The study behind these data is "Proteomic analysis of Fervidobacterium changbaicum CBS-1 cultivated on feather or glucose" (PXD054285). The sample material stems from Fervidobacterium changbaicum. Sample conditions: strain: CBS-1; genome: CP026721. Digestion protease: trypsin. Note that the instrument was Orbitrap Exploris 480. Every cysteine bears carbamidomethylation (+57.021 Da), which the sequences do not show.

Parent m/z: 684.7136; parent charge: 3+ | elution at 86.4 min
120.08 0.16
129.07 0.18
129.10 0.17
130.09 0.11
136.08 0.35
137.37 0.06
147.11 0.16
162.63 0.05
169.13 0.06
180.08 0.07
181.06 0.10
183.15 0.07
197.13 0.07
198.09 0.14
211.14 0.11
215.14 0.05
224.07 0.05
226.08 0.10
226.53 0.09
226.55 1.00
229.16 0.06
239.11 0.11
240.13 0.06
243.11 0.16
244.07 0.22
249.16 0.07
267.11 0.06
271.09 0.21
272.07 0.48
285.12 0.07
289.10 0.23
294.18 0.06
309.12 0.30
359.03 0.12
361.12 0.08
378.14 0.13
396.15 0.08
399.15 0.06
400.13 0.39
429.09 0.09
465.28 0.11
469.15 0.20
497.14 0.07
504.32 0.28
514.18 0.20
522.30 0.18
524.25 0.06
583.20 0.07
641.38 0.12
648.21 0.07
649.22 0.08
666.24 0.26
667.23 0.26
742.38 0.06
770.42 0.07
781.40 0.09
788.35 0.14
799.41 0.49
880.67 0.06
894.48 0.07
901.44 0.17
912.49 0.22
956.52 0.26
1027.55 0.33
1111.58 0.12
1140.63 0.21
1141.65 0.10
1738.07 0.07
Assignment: HTIIGYNILASVEHPLFK
Match probability: 99%
Other contenders: -
PTMs: none
Calculated mass: 2051.1204 Da
Mass error: -0.7 ppm
Share of listed intensity explained: 34%
Source protein: HD domain-containing protein (CBS1_07205, A0ABX5QSQ5)
Position in protein: 363-380
Observed mass: 2051.119 Da
Order taken from the database: H1-T2, Y6-N7, S11-V12, P15-L16
Fragment matches: 147.11 [y1], 294.18 [y2], 504.32 [y4], 641.38 [y5], 770.42 [y6], 956.52 [y8], 1027.55 [y9], 1140.63 [y10], 239.11 [b2], 465.28 [b4], 522.30 [b5], 799.41 [b7], 912.49 [b8], 129.10 [y1-18], 130.09 [y1-17], 781.40 [b7-18], 894.48 [b8-18], 120.08 [immonium F], 136.08 [immonium Y]